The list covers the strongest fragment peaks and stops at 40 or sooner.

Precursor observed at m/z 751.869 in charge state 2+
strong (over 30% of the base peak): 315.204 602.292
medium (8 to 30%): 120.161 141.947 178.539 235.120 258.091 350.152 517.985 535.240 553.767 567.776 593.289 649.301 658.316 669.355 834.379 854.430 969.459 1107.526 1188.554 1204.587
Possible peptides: {"LGEPHDGQPQEPAK": "very likely"}
Modifications: none
Molecular formula: C64H99N19O23
Share of listed intensity explained: 65%
Cleavages seen: 6 of 13
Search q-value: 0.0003
Neutral mass: 1501.723 Da
Residues the ladder does not order: L1-E3, G7-Q8, P9-E11, P12-K14
Peak annotations: 235.120 -> internal PH; 315.204 -> y3; 553.767 -> y10(2+); 593.289 -> y11-H2O(2+); 602.292 -> y11(2+); 649.301 -> b6; 669.355 -> y6; 834.379 -> b8; 854.430 -> y8; 969.459 -> y9

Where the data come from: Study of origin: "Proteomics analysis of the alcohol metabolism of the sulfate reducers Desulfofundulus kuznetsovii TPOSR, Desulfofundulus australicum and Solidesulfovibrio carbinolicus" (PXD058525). Experimental condition: material: cells; genotype: wild type; treatment: electron donor: methanol; dose: 20 mM; medium: sulfate basal medium with cobalt and vitamin B12; time: mid-exponential phase. Proteolytic enzyme: trypsin. Spectra from Orbitrap Exploris 480, fragmentation method HCD.